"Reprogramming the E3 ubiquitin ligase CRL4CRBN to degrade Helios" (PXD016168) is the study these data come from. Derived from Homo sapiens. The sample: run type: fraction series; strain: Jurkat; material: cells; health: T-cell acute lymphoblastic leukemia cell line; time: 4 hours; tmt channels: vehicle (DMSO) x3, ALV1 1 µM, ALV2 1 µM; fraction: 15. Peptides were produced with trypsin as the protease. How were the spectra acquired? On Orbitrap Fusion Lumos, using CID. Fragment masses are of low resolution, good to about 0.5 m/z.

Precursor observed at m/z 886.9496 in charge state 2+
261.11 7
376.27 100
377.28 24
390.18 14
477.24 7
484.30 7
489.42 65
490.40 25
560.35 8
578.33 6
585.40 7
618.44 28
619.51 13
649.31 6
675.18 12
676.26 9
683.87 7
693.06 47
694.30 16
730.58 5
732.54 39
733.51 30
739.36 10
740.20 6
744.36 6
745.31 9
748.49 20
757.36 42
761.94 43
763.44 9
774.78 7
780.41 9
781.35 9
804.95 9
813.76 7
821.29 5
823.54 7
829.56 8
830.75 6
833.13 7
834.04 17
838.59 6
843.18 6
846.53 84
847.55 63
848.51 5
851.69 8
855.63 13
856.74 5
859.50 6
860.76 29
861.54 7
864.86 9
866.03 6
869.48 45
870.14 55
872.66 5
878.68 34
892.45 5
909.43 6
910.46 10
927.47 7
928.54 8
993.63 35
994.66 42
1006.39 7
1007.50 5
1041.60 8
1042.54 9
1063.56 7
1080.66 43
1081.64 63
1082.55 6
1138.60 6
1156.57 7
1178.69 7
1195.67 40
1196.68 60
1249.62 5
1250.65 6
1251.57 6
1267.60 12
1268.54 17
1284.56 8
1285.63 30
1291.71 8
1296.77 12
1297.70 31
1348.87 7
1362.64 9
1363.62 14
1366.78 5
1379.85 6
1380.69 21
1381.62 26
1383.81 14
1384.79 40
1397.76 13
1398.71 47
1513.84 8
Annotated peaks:
376.27,y1
489.42,y2
618.44,y3
732.54,y4
846.53,y5
993.63,y6
1080.66,y7
1195.67,y8
1296.77,y9
1383.81,y10
757.36,y11^2
261.11,b2
390.18,b3
477.24,b4
578.33,b5
780.41,b7
927.47,b8
1041.60,b9
1284.56,b11
1397.76,b12
829.56,y5-NH3
1063.56,y7-NH3
1178.69,y8-NH3
1366.78,y10-NH3
560.35,b5-H2O
909.43,b8-H2O
1138.60,b10-NH3
1267.60,b11-NH3
1380.69,b12-NH3
377.28,y1+i
490.40,y2+i
619.51,y3+i
Best match: FLESTDSFNNELK(+229.16) - very strong, 99%
PTMs: a TMT 6/10/11-plex tag on K13 | Chemical formula: C76[13C]4H122N17[15N]O27 | Monoisotopic mass: 1771.8831 Da | Precursor mass error: +0.9 ppm | Matched intensity: 39% | Protein's organism: Homo sapiens | Precursor neutral mass: 1771.885 Da | Stretches of unproven order: F1-L2